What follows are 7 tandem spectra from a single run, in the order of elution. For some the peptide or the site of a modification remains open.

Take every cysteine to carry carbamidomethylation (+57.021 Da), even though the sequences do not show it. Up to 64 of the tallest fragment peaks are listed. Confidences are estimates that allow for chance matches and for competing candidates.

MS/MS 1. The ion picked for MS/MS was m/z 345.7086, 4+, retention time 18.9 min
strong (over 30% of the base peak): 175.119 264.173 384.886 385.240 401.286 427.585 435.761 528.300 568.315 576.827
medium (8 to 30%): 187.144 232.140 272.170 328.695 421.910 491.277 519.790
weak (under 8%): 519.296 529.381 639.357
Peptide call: VKPGQTIQ[Deamidated]VRPR
Match probability: 99%
Mods: deamidation on Q8
Peak annotations: 175.119 = y1 | 264.173 = y4^2+ | 272.170 = y2 | 328.695 = y5^2+ | 384.886 = y10^3+ | 385.240 = y6^2+ | 427.585 = y11^3+ | 435.761 = y7^2+ | 491.277 = y8-NH3^2+ | 519.296 = y9-H2O^2+ | 519.790 = y9-NH3^2+ | 528.300 = y9^2+ | 568.315 = y10-NH3^2+ | 576.827 = y10^2+ | 639.357 = y5-NH3

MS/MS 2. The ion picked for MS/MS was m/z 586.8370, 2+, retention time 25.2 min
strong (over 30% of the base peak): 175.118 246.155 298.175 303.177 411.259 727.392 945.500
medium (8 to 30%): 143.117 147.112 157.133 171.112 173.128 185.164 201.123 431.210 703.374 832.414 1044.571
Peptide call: KVLESAIAN[Deamidated]AR
Match probability: 98%
Mods: deamidation on N9
Peak annotations: 175.118 = y1 | 246.155 = y2 | 703.374 = y7 | 832.414 = y8 | 945.500 = y9 | 1044.571 = y10

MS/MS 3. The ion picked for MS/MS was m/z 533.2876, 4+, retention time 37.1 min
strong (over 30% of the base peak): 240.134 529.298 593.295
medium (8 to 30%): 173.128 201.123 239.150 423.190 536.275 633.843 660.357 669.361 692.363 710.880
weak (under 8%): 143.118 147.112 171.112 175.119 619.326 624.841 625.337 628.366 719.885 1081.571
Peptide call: Q[Deamidated]KPGQSRLELAGATVGIM[Oxidation]EK
Match probability: 45%
Alternative assignments: QKPGQ[Deamidated]SRLELAGATVGIM[Oxidation]EK - 40%; another sequence or form - 15%
Localization is not certain.
Peak annotations, taking the likeliest candidate: 143.118 = internal-GI-CO | 147.112 = y1 | 171.112 = internal-GI | 173.128 = internal-TV-CO | 201.123 = internal-TV | 240.134 = b2-H2O | 423.190 = y3 | 529.298 = y5-CH4SO | 536.275 = y4 | 593.295 = y5 | 624.841 = b12-H2O^2+ | 625.337 = b12-H2O^2+ 13C | 628.366 = y6-CH4SO | 633.843 = b12^2+ | 660.357 = b13-H2O^2+ | 669.361 = b13^2+ | 692.363 = y6 | 710.880 = b14-H2O^2+ | 719.885 = b14^2+

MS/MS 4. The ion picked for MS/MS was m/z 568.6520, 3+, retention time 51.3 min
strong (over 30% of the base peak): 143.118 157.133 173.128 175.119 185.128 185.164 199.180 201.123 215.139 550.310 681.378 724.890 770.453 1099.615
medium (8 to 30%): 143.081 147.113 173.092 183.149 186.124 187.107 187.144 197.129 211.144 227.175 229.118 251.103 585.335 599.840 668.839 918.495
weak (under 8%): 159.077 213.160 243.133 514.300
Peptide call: AALSYVSEIGKAPLQ[Deamidated]R
Match probability: 95%
Mods: deamidation on Q15
Peak annotations: 143.081 = b2 | 175.119 = y1 | 514.300 = y4 | 550.310 = y10^2+ | 585.335 = y5 | 599.840 = y11^2+ | 681.378 = y12^2+ | 724.890 = y13^2+ | 770.453 = y7 | 1099.615 = y10

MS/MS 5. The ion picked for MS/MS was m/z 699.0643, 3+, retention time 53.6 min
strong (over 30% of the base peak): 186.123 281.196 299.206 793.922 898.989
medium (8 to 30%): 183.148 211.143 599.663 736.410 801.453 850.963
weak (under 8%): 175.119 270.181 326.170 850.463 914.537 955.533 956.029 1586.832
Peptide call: GKLPIN[Deamidated]SEVEILGIREAQK
Match probability: 90%
Mods: deamidation on N6
Peak annotations: 183.148 = internal-LP-CO | 186.123 = b2 | 211.143 = internal-LP | 281.196 = b3-H2O | 299.206 = b3 | 326.170 = internal-PIN[Deamidated] | 599.663 = y16^3+ | 736.410 = y13^2+ | 793.922 = y14^2+ | 801.453 = y7 | 850.463 = y15^2+ | 850.963 = y15^2+ 13C | 898.989 = y16^2+ | 914.537 = y8 | 955.533 = y17^2+ | 956.029 = y17^2+ 13C | 1586.832 = y14

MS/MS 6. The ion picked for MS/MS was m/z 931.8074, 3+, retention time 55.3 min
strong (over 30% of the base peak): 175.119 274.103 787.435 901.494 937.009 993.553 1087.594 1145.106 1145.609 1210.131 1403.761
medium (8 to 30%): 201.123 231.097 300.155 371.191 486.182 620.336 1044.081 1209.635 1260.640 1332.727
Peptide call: SGETEDSTIADIAVATNAGQIKTGSLSR via the M+1 peak
Match probability: 90%
Mods: none
Peak annotations: 175.119 = y1 | 201.123 = internal-SL | 231.097 = internal-ET | 274.103 = b3 | 300.155 = internal-IAD | 371.191 = internal-ADIA | 486.182 = b5-H2O | 620.336 = y6 | 787.435 = y16^2+ | 901.494 = y18^2+ | 937.009 = y19^2+ | 993.553 = y20^2+ | 1044.081 = y21^2+ | 1087.594 = y22^2+ | 1145.106 = y23^2+ | 1145.609 = y23^2+ 13C | 1209.635 = y24^2+ | 1210.131 = y24^2+ 13C | 1332.727 = y13 | 1403.761 = y14

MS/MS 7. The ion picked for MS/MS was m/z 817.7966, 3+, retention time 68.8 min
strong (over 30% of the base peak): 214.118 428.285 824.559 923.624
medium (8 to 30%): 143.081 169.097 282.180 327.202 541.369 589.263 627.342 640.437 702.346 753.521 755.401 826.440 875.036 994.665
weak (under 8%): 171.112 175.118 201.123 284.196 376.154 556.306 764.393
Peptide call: AAALN[Deamidated]M[Oxidation]IPTKTGAAQAVALVLPALK via the M+1 peak
Match probability: 90%
Mods: deamidation on N5 and oxidation on M6
Peak annotations: 143.081 = b2 | 169.097 = internal-PA | 171.112 = internal-AV | 214.118 = b3 | 282.180 = internal-LPA | 284.196 = internal-VAL | 327.202 = b4 | 376.154 = internal-LN[Deamidated]M[Oxidation] | 428.285 = y4 | 541.369 = y5 | 556.306 = internal-PTKTGA | 589.263 = b6 | 640.437 = y6 | 702.346 = b7 | 753.521 = y7 | 764.393 = b16^2+ | 824.559 = y8 | 875.036 = y18^2+ | 923.624 = y9 | 994.665 = y10

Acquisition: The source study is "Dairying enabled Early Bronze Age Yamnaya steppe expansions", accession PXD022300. Calculus decalcified in EDTA; proteins digested with trypsin by filter-aided sample preparation or SP3; C18 StageTip cleanup; nanoLC-MS/MS on a C18 HSS T3 column, data-dependent HCD on a Q Exactive HF or a Q Exactive. Protease: trypsin. The experiment used Q Exactive HF as its mass spectrometer.